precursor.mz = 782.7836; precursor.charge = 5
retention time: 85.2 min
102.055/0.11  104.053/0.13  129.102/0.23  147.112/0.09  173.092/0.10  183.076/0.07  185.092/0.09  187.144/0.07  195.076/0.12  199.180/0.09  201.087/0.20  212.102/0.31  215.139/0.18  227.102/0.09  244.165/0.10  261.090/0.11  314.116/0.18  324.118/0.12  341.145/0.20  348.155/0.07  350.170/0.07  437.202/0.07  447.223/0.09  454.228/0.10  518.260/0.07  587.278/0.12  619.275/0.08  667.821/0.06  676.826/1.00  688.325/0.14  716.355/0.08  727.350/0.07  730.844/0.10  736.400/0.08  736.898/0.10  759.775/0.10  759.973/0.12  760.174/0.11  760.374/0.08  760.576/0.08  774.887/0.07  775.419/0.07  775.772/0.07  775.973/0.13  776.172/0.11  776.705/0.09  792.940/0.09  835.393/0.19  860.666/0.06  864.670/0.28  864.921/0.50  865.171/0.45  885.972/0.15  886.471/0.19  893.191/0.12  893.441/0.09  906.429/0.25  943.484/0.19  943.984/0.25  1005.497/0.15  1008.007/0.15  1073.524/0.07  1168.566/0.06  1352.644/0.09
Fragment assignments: immonium E (102.06) | y1-H2O (129.10) | y1 (147.11) | b2-NH3 (195.08) | b2 (212.10) | b3-NH3 (324.12) | b3 (341.15) | b4-NH3 (437.20) | b4 (454.23) | y11++ (688.33) | y33^5 (759.78) | y33^5 13C (759.97) | y33^5 13C2 (760.17) | y33^5 13C3 (760.37) | y6 (775.42)
Candidate: NPELPNAAQAQKEEQLKIDEAESLNDEELEEKEK as its M+1 isotope
Match confidence: toss-up

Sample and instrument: Organism of origin: Homo sapiens. Sample details: method: strong cation exchange fractionation; extract: strong cation exchange peptide fraction; fraction: SCX fraction 4. The protein sample was treated with trypsin for digestion. The experiment used HCD for fragmentation.